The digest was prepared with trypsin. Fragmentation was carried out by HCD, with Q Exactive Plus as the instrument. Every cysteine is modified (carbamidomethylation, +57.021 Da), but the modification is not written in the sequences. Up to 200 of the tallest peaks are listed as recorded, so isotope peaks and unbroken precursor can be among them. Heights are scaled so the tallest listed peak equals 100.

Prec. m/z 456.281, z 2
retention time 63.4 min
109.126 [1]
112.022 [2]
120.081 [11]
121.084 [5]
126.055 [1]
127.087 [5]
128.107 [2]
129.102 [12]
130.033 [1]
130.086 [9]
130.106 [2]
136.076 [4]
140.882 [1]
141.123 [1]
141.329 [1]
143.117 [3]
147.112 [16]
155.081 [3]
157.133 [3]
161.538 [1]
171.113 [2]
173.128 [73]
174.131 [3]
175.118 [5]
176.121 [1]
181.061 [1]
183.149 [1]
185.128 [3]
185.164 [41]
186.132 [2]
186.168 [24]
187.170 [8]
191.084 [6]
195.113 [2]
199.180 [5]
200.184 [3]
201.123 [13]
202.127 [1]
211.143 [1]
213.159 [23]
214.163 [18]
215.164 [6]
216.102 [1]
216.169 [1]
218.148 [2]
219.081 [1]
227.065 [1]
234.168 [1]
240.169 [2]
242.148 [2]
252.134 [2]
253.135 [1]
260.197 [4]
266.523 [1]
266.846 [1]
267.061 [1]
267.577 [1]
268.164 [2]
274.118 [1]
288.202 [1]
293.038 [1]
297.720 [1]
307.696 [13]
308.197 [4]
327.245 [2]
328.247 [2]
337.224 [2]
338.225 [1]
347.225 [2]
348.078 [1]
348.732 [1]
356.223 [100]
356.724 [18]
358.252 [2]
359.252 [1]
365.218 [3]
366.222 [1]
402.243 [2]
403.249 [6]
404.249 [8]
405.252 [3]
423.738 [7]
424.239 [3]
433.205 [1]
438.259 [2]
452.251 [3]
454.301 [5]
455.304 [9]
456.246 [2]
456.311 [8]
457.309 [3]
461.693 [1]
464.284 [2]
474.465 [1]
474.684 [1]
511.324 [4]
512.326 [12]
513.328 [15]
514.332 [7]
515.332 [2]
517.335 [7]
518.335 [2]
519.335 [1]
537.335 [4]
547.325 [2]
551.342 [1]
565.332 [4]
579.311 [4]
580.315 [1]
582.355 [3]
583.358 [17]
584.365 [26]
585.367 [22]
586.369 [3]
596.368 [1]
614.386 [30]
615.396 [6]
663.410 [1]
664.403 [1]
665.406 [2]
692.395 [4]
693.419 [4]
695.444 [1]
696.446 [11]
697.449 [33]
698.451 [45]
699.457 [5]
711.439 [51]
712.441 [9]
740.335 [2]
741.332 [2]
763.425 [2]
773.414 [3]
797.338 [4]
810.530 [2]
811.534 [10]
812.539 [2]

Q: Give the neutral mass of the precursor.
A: Neutral mass: 910.547 Da; formula: (m/z − 1.00728) × 2.

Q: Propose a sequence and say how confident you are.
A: {"SIPPLGSLK": "near certain"}

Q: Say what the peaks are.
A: 147.112 [y1], 260.197 [y2], 347.225 [y3], 404.249 [y4], 517.335 [y5], 614.386 [y6], 307.696 [y6++], 711.439 [y7], 356.223 [y7++], 201.123 [b2], 565.332 [b6], 129.102 [y1-H2O], 130.086 [y1-NH3], 547.325 [b6-H2O], 173.128 [a2], 537.335 [a6], 143.117 [int(LG-CO)], 171.113 [int(LG)], 183.149 [int(IP-CO)], 195.113 [int(PP)], 211.143 [int(IP)], 268.164 [int(PLG)], 308.197 [int(IPP)], 365.218 [int(PPLG)], 452.251 [int(PPLGS)], 130.106 [y1-H2O M+1], 174.131 [a2 M+1], 202.127 [b2 M+1], 356.724 [y7++ M+1], 366.222 [int(PPLG) M+1], 405.252 [y4 M+1], 518.335 [y5 M+1], 519.335 [y5 M+2], 712.441 [y7 M+1]

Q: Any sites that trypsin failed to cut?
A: None present.

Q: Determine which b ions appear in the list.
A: b2 and b6.

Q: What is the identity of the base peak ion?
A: The signal at m/z 356.223 is annotated y7++: the last 7 residues (PPLGSLK), charge 2+.

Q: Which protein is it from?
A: Haloacid dehalogenase-like hydrolase domain-containing protein Sgpp (AXG93_150s1080, A0A176WD13), residues 106 to 114; the same sequence is also encoded elsewhere (other genes: 1).